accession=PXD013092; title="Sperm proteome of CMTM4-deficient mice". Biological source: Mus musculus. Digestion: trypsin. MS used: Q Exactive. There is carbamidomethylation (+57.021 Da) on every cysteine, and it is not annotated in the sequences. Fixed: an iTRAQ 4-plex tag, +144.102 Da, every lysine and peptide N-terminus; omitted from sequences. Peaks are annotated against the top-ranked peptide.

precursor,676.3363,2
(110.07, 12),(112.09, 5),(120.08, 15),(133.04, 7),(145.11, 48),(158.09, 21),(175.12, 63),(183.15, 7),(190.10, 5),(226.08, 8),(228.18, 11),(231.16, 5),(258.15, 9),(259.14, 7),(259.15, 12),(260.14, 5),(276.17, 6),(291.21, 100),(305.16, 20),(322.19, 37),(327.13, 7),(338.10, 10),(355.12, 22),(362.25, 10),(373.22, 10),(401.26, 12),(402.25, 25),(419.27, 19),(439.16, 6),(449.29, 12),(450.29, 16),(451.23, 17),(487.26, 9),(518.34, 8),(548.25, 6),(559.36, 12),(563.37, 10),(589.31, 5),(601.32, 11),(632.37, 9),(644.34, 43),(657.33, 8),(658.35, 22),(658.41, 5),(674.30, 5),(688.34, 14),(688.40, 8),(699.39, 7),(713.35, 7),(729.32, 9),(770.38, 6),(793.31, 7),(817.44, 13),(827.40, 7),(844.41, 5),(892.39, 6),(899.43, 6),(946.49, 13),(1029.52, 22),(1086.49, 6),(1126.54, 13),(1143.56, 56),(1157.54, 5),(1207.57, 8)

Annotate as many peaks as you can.
175.12 (y1), 276.17 (y2), 559.36 (y5), 688.40 (y6), 817.44 (y7), 946.49 (y8), 259.15 (b1), 793.31 (b5), 892.39 (b6), 158.09 (y1-NH3), 259.14 (y2-NH3), 1029.52 (y9-CH4SO), 729.32 (b5-CH4SO), 899.43 (b7-CH4SO), 231.16 (a1), 644.34 (p-CH4SO++), 112.09 (Imm-R-NH3), 145.11 (whole tag)

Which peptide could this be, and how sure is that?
{"NM(ox)EEEVAITR": 0.99}

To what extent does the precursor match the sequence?
Calculation gives m/z 676.3358, hence an error of +0.7 ppm.

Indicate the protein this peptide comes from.
2-oxoglutarate dehydrogenase complex component E1 (Ogdh, Q60597), residues 920 to 929.

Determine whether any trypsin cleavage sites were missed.
Zero missed sites.